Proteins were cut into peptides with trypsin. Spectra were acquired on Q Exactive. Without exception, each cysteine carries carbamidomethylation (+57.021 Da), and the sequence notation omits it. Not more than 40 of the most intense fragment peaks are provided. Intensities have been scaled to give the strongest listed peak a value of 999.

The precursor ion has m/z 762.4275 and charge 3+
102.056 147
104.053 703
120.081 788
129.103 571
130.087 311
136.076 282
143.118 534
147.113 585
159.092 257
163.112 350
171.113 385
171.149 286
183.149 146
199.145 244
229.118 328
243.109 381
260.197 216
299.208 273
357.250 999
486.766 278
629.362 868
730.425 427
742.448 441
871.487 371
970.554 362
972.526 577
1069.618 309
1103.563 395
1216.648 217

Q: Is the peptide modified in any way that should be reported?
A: None to report.

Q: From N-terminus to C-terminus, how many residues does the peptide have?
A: Residue count: 21.

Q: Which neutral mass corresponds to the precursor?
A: The expression (m/z − 1.00728) × 3 evaluates to 2284.261 Da.

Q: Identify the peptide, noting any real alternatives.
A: KAVFNGLNQMIVVELGTNPLK (99%)

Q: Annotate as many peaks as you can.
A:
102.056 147 Imm-E
104.053 703 Imm-M
120.081 788 Imm-F
129.103 571 y1-H2O
130.087 311 y1-NH3
136.076 282 ?
143.118 534 AV-CO internal
147.113 585 y1
159.092 257 ?
163.112 350 ?
171.113 385 AV internal
171.149 286 VV-CO internal
183.149 146 ?
199.145 244 VV internal
229.118 328 VE internal
243.109 381 NQ internal
260.197 216 y2
299.208 273 b3
357.250 999 y3
486.766 278 b9²⁺
629.362 868 y6
730.425 427 b7
742.448 441 y7
871.487 371 y8
970.554 362 y9
972.526 577 b9
1069.618 309 y10
1103.563 395 b10
1216.648 217 b11

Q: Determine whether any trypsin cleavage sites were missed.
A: The sequence shows 1: after K1.

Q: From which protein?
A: Decorin (DCN, O46542), residues 168 to 188.

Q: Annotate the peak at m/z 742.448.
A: The peak at m/z 742.448 belongs to y7, i.e. the last 7 residues (LGTNPLK), charge 1+.

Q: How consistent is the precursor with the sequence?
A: The error is -0.3 ppm relative to the theoretical m/z of 762.4277.